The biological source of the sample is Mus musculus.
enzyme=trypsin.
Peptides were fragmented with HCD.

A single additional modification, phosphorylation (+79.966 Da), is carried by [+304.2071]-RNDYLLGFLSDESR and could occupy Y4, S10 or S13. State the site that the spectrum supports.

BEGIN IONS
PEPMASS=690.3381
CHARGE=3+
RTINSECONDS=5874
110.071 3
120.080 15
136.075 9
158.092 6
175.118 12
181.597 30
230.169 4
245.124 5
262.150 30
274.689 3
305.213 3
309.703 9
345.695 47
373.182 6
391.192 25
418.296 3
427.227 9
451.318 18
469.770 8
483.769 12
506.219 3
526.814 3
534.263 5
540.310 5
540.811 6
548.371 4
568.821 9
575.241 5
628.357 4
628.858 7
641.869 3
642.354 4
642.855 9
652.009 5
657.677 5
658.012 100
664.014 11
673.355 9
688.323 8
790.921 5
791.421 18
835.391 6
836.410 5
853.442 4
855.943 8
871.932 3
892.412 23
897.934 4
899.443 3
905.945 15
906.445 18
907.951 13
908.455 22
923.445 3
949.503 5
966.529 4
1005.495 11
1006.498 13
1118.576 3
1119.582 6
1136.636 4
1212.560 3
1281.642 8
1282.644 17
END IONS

It is on S10, making the peptide [+304.2071]-RNDYLLGFLS[+79.9663]DESR. Supporting ion data: y2 at 262.150, y3 at 391.192 and y4 at 506.219. Fit: S10, not S13. It is S10, and not Y4, that fits b4^2 at 427.227, b5^2 at 483.769 and b7^2 at 568.821.

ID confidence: almost certain, 99%
Fragment ions: 120.080 imm F, 136.075 imm Y, 158.092 y1-NH3, 175.118 y1, 245.124 y2-NH3, 262.150 y2, 305.213 tag ion, 345.695 b3^2, 373.182 y3-H2O, 391.192 y3, 427.227 b4^2, 483.769 b5^2, 506.219 y4, 540.310 b6^2, 540.811 b6^2 iso1, 568.821 b7^2, 575.241 y5-H3PO4, 642.354 b8^2, 657.677 prec-H3PO4^3, 673.355 b3-NH3, 688.323 y6-H3PO4, 790.921 b11-H3PO4^2, 835.391 y7-H3PO4, 853.442 b4, 892.412 y8-H3PO4, 949.503 b5-NH3, 966.529 b5, 1005.495 y9-H3PO4, 1006.498 y9-H3PO4 iso1, 1118.576 y10-H3PO4, 1136.636 b7, 1281.642 y11-H3PO4